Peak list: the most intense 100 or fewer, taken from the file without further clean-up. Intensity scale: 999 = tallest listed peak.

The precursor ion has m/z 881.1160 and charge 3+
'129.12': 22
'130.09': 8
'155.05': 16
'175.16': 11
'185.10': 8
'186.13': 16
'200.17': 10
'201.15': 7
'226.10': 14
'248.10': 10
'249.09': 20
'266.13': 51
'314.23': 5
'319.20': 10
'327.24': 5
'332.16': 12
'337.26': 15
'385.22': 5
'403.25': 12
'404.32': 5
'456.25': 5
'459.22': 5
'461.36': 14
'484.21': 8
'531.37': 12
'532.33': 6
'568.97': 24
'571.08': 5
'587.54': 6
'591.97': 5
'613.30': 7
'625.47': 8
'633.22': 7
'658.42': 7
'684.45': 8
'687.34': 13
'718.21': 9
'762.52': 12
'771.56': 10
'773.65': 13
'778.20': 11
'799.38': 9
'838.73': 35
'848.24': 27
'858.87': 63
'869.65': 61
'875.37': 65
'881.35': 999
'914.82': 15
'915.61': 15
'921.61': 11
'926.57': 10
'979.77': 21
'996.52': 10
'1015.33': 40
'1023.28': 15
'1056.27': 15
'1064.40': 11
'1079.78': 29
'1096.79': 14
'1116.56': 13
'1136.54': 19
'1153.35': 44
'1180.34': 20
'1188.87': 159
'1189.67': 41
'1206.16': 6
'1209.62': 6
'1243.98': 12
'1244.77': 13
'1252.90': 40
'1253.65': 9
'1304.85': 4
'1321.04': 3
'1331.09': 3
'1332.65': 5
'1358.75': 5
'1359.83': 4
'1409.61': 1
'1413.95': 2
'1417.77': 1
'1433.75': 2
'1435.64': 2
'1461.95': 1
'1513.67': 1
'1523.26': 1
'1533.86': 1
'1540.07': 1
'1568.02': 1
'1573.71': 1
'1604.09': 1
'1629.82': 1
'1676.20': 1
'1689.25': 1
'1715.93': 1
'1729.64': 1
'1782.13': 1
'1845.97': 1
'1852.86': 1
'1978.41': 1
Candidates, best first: {"HQAFEAELSANQSRIDALEKAGQK": "confident"}
Mods: none
Precursor mass error: +0.2 ppm
Matched intensity: 31%
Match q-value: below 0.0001
Taxon: Mus musculus
Precursor neutral mass: 2640.326 Da
Residues whose order the peaks leave open: S9-Q12, S13-A17, L18-E19, G22-K24
Annotation:
| m/z | ion |
|---|---|
| 332.16 | y3 |
| 403.25 | y4 |
| 531.37 | y5 |
| 773.65 | y7 |
| 658.42 | y12^2 |
| 1715.93 | y16 |
| 858.87 | y16^2 |
| 914.82 | y17^2 |
| 979.77 | y18^2 |
| 1015.33 | y19^2 |
| 1079.78 | y20^2 |
| 1153.35 | y21^2 |
| 1188.87 | y22^2 |
| 1252.90 | y23^2 |
| 266.13 | b2 |
| 337.26 | b3 |
| 484.21 | b4 |
| 613.30 | b5 |
| 684.45 | b6 |
| 1056.27 | b19^2 |
| 129.12 | y1-H2O |
| 314.23 | y3-H2O |
| 385.22 | y4-H2O |
| 248.10 | b2-H2O |
| 249.09 | b2-NH3 |
| 319.20 | b3-H2O |
| 996.52 | b9-NH3 |
| 456.25 | a4 |
| 875.37 | parent-H2O^3 |

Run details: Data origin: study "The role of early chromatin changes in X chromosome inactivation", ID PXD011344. Biological source: Mus musculus. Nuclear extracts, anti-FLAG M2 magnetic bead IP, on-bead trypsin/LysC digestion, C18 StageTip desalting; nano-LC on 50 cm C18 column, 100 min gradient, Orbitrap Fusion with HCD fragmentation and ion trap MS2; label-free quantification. Recorded for this sample: strain: TX1072 female embryonic stem cell line or derived clone; material: embryonic stem cell nuclear extract; extract: anti-FLAG immunoprecipitation, on-bead digest. Peptides were generated by digestion with trypsin. Mass spectrometer: Orbitrap Fusion. Fragmentation method: HCD. Fragments were measured at unit resolution, so match them within 0.5 m/z.